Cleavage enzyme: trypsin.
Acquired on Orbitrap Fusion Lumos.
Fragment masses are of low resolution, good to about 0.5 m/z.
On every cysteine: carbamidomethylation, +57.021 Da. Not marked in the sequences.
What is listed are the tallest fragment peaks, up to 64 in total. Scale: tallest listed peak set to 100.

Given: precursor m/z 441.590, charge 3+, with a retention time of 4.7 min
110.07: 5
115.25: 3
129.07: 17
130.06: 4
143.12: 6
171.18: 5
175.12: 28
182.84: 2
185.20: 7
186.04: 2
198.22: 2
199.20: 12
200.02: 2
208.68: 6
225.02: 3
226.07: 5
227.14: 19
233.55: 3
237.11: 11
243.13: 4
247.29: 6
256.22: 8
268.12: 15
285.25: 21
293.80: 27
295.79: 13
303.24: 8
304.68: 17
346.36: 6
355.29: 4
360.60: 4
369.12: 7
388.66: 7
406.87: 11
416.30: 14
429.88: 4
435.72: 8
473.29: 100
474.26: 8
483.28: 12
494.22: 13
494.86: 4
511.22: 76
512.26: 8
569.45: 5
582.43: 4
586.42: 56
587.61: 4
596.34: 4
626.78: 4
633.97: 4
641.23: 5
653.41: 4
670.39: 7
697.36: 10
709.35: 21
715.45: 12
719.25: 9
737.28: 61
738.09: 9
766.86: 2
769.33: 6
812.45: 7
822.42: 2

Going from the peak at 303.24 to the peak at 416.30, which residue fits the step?
The spacing comes out at 113.06. That corresponds to leucine or isoleucine (L/I), residue mass 113.08.

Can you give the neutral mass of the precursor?
Multiplying (m/z − 1.00728) by 3 gives a neutral mass of 1321.748 Da.

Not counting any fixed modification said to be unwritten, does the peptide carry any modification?
No, nothing to report.

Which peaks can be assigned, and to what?
473.29 is y4 | 511.22 is b4 | 737.28 is b6 | 586.42 is y5 | 175.12 is y1 | 293.80 is y5++ | 285.25 is b2 or y2-H2O | 304.68 is b5++ | 268.12 is b2-NH3 | 416.30 is y3 | 494.22 is b4-NH3 | 295.79 is b5-H2O++ | 483.28 is a4 | 715.45 is y6 | 237.11 is y4++ | 406.87 is y7++ | 738.09 is b6 isotope | 256.22 is b4++ | 435.72 is parent-H2O+++ | 303.24 is y2 | 474.26 is y4 isotope | 512.26 is b4 isotope | 812.45 is y7 | 208.68 is y3++ | 587.61 is y5 isotope

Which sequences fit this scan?
QRPEPELGLKR, confident

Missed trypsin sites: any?
n = 1; after K10.

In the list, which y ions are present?
y1, y2, y3, y4, y5, y6 and y7.

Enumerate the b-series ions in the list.
b4, b5 and b6.

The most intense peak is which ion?
m/z: 473.29 | Ion: y4 | Description: the last 4 residues (GLKR), charge 1+